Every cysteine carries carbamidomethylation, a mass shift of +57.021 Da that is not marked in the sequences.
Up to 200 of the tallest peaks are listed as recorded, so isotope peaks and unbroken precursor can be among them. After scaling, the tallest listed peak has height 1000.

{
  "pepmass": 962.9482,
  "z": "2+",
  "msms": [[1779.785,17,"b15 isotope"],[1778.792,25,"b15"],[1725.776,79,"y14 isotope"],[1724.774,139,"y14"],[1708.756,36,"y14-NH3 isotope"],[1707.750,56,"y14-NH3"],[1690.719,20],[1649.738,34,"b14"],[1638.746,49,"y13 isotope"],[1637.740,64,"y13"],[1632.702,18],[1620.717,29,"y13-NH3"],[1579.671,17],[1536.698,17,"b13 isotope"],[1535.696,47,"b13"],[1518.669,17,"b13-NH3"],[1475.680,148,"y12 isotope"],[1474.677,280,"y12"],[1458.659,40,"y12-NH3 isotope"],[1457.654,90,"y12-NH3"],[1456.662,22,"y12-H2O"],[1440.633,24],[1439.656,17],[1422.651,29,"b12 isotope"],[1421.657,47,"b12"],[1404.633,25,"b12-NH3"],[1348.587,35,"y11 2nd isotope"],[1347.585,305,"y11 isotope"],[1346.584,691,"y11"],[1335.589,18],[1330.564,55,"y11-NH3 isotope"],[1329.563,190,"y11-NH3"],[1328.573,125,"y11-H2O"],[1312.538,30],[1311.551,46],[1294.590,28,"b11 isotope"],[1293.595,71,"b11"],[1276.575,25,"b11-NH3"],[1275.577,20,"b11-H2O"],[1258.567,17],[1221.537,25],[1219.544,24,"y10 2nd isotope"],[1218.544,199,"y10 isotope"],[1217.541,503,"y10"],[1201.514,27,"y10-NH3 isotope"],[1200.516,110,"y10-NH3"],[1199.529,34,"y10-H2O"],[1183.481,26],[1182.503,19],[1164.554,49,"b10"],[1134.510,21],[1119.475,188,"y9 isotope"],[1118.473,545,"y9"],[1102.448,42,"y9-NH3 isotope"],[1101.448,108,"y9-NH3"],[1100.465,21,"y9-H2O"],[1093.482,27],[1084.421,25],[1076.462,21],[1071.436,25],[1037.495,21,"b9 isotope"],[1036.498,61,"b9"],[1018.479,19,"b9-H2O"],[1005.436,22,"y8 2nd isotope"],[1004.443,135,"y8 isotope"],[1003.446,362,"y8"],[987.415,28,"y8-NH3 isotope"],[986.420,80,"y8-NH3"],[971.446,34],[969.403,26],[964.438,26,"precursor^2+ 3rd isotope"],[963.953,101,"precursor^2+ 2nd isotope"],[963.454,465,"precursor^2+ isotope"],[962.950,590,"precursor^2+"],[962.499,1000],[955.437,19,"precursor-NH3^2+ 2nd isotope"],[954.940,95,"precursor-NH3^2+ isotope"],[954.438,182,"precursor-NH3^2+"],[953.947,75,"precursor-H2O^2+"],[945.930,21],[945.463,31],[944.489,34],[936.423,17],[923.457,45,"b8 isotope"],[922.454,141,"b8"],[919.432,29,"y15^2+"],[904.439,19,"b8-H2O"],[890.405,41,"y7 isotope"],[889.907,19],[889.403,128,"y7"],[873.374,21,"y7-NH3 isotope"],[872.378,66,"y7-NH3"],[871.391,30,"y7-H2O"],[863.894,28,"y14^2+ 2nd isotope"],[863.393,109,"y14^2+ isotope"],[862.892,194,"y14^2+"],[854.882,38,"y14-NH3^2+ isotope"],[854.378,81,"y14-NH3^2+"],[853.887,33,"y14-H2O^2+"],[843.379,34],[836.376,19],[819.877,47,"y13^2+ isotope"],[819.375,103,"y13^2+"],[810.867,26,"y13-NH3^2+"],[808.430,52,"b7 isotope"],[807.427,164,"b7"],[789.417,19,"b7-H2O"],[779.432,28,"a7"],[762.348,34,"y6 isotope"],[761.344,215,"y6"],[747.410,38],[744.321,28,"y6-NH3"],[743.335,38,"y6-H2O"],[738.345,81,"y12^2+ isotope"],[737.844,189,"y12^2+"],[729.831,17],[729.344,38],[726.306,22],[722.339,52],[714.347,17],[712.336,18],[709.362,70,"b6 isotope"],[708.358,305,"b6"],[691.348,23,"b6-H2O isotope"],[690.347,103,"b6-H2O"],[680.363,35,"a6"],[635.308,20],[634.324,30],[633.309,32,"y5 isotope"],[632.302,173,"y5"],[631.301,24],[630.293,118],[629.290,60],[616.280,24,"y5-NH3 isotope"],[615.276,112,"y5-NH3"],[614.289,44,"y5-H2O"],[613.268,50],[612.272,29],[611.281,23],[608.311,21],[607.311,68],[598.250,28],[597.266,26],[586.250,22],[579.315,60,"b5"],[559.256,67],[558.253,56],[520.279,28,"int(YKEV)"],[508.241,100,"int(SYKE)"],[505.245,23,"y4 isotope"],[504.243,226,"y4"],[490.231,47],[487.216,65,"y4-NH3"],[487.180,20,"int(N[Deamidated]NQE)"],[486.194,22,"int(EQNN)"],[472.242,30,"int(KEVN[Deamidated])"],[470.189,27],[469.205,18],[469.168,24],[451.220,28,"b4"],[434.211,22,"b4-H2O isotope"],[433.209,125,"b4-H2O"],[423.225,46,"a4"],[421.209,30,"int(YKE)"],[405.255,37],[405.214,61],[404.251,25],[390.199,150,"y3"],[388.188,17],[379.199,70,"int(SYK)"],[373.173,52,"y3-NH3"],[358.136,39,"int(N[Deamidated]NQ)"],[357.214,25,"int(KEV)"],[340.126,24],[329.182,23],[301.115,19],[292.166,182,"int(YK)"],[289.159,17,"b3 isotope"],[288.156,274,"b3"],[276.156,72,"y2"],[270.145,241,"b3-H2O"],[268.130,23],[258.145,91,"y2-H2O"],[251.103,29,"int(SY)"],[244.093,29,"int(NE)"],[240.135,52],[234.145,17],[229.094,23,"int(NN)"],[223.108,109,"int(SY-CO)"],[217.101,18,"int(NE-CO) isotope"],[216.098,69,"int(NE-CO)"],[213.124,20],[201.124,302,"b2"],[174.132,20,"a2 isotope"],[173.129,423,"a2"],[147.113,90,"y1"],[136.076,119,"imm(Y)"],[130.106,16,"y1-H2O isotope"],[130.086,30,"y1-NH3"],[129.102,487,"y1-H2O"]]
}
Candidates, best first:
- SISYKEVN[Deamidated]NQEQNNEK, 99%
Mods: deamidation on N8 | Calculated monoisotopic mass: 1923.8810 Da | Share of listed intensity explained: 82% | Order not shown by the fragments: none

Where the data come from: Derived from Borreliella burgdorferi. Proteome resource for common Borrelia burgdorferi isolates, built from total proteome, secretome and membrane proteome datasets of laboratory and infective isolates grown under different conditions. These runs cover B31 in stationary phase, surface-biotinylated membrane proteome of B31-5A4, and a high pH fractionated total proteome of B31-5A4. Recorded for this sample: run type: fraction series; strain: B31-5A4; extract: total proteome, high pH reversed-phase fractionation; fraction: fraction 6.